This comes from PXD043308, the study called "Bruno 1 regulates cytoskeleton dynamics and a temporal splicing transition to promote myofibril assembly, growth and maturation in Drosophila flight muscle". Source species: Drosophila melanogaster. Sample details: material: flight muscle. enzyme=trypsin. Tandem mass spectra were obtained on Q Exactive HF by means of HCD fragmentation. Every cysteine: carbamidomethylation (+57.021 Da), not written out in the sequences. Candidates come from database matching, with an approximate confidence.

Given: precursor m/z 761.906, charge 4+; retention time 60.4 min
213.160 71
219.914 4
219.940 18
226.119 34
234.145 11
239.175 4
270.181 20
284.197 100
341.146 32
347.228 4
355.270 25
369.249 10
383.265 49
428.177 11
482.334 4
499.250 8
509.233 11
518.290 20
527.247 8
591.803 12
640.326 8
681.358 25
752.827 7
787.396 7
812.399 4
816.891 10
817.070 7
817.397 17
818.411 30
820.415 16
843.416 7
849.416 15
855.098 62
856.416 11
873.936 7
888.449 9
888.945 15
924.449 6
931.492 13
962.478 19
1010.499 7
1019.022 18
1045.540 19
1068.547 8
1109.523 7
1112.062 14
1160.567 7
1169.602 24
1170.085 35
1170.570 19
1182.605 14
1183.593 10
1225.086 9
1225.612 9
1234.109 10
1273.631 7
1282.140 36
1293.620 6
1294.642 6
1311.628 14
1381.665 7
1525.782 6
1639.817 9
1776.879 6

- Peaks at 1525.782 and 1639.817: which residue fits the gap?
  A difference of 114.035 is observed; it matches asparagine (N), residue mass 114.043.

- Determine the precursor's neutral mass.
  Taking the proton mass 1.00728 off the m/z and then multiplying by 4 gives 3043.595 Da.

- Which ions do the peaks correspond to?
  284.20,b3
213.16,b2
855.10,y22^3
383.27,b4
1282.14,y22^2
226.12,internal PQ
341.15,internal PQD
818.41,y7
681.36,y6
355.27,a4
1169.60,y20^2
518.29,y5
270.18,internal AVV
1045.54,y9
962.48,y16^2
1019.02,y17^2
820.42,y14^2
888.95,y15^2
1311.63,y11
1112.06,y19^2
1182.61,y10
931.49,y8
591.80,y10^2
234.15,y2
428.18,internal PQDS
1639.82,y14
1225.09,y21-NH3^2
640.33,internal PQDSVL
527.25,internal PQDSV
1068.55,y18^2
1273.63,y22-NH3^2
1010.50,y17-NH3^2
1160.57,y20-H2O^2
1293.62,y11-H2O
1776.88,y15
1525.78,y13
347.23,y3
482.33,b5

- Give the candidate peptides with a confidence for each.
  VIAVVPQDSVLFHNTIEHNIHYGNLSK
Certainty: 99%
Other possibilities: none

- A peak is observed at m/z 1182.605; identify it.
  Ion: y10. m/z: 1182.605. Corresponds to the last 10 residues (HNIHYGNLSK), charge 1+.